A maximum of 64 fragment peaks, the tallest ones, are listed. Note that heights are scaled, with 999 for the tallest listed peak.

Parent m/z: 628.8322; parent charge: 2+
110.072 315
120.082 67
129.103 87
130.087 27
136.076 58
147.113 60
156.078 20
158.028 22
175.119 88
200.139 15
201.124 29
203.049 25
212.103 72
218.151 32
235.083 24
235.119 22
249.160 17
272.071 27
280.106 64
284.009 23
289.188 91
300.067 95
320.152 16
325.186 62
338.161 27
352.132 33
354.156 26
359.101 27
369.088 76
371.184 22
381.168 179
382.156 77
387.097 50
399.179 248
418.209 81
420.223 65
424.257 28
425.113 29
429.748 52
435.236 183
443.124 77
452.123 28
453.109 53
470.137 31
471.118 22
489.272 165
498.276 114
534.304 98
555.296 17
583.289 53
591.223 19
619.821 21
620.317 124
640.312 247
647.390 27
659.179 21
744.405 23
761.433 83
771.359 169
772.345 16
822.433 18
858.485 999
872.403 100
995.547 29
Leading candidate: FNHPNIVPYR
Assignment confidence: very strong
Other candidates: none
Modified residues: none | Molecular formula: C59H85N17O14 | Calculated mass: 1255.6462 Da | Mass error: +2.9 ppm | Matched intensity: 61% | Bonds covered: 8 of 9 | Source protein: STE20-related kinase adapter protein alpha (STRADA, Q7RTN6) | Protein positions: 125-134 | Organism: Homo sapiens | Neutral mass: 1255.650 Da | Order not shown by the fragments: P8-Y9
Assigned peaks: y7 858.485, immonium H 110.072, b3 399.179, y3 435.236, b3-18 381.168, precursor-17(2+) 620.317, y8(2+) 498.276, y4 534.304, y1 175.119, y6 761.433, y3-17 418.209, b3-17 382.156, internal-PN 212.103, immonium F 120.082, internal-PNI 325.186, immonium Y 136.076, y7(2+) 429.748, y8 995.547, internal-PNIV 424.257, y5 647.390, y6-17 744.405, internal-HP 235.119, a3 371.184, precursor-18(2+) 619.821, b7 822.433, y9(2+) 555.296

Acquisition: In terms of species, the sample is from Homo sapiens. MS2 fragmentation method: HCD.